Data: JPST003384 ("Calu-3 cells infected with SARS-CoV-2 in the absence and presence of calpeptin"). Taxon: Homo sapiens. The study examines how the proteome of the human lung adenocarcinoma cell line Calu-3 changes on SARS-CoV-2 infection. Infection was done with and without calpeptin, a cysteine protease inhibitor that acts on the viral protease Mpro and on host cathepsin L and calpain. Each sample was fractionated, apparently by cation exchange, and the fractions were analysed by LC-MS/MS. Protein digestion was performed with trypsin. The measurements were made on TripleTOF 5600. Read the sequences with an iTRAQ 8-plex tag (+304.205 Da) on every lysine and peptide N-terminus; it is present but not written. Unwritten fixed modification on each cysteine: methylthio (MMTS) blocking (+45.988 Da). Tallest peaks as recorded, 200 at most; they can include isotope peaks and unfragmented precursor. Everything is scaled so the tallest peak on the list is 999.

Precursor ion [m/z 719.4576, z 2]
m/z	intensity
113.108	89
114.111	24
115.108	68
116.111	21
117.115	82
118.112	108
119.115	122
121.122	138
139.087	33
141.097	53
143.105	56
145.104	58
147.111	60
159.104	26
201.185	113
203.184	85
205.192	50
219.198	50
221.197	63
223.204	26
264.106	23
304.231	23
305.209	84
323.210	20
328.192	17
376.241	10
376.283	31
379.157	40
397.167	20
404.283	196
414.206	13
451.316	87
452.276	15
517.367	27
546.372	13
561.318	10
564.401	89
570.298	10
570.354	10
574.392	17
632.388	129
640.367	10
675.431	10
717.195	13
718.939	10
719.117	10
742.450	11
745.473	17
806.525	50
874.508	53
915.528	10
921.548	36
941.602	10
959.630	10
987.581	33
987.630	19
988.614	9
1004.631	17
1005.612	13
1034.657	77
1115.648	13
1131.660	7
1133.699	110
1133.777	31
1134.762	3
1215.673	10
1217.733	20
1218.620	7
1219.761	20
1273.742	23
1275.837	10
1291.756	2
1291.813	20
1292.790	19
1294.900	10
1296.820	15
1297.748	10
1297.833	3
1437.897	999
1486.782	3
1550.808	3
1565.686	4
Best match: VLDLELK (very strong)
Modified residues: only the fixed ones
Molecular formula: C52[13C]14H116N14[15N]2O18
Theoretical neutral mass: 1436.9064 Da
Explained intensity: 40%
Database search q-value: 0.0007
Source protein: Annexin A1 (ANXA1, P04083)
Measured neutral mass: 1436.901 Da
Order taken from the database: none
Peak assignments: b1 at 404.28 | reporter at 121.12 | b3 at 632.39 | reporter at 119.12 | reporter at 118.11 | y2 at 564.40 | reporter at 113.11 | y1 at 451.32 | whole tag at 305.21 | reporter at 117.12 | y6 at 1034.66 | reporter at 115.11 | b5 at 874.51 | y4 at 806.53 | y5 at 921.55 | b6 at 987.58 | a1 at 376.28 | b2 at 517.37 | reporter at 114.11 | reporter at 116.11 | b4 at 745.47 | y5-H2O++ at 452.28 | y3-H2O at 675.43